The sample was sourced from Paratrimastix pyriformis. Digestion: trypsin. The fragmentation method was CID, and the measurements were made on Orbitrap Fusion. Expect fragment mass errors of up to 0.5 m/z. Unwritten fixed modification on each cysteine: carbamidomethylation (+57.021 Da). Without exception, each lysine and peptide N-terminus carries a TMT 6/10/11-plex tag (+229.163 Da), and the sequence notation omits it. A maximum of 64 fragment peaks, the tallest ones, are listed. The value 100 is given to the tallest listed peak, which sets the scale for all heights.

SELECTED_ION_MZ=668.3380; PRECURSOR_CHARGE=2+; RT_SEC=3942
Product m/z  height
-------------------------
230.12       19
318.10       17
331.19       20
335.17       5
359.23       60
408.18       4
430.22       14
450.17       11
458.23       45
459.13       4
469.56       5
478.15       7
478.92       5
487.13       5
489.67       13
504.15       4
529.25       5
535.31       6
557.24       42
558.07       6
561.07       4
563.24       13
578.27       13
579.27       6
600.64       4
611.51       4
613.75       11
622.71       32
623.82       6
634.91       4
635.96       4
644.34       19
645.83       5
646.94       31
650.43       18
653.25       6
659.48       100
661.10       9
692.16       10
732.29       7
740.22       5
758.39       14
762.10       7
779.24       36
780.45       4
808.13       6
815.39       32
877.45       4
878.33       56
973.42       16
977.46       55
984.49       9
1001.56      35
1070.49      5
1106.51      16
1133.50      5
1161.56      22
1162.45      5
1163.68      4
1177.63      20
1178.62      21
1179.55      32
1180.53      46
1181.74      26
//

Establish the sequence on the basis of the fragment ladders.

Converting the precursor at m/z 668.3380 (2+) to neutral mass gives 1334.661 Da.

Here is the y series, read from the C-terminus and starting from water plus a proton (19.018):
y2 335.17: +316.15 = a gap (could be C(+57.02) + R, in either order)
y4 578.27: +243.10 = a gap (could be D + Q, or E + N, or G + W, or R + S, in either order)
y5 692.16: +113.89 = N
y6 779.24: +87.08 = S
y7 878.33: +99.09 = V
y8 977.46: +99.13 = V
Last y -> MH+ (whole peptide): 358.21 = E with the terminal +229.16

b series read N-terminus first; origin at a proton (1.007):
b1 359.23: +358.22 = E with the terminal +229.16
b2 458.23: +99.00 = V
b3 557.24: +99.01 = V
b4 644.34: +87.10 = S
b5 758.39: +114.05 = N
b6 815.39: +57.00 = G
b7 1001.56: +186.17 = W
b8 1161.56: +160.00 = C(+57.02)
Last b ion to MH+ minus water: 156.10 = R

With a calculated mass of 1334.660 Da, EVVSNGWCR is the matched peptide.

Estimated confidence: 0.99
Fragment ions: y2-NH3 = 318.10, a1 = 331.19, y2 = 335.17, b1 = 359.23, a2 = 430.22, b2 = 458.23, b2 iso1 = 459.13, y8++ = 489.67, y3-NH3 = 504.15, a3 = 529.25, b3 = 557.24, b3 iso1 = 558.07, y4 = 578.27, y4 iso1 = 579.27, b4 = 644.34, precursor-H2O++ = 659.48, y5 = 692.16, b5 = 758.39, y6 = 779.24, b6 = 815.39, y7 = 878.33, y8 = 977.46, b7-NH3 = 984.49, b7 = 1001.56, a8 = 1133.50, b8 = 1161.56, b8 iso1 = 1162.45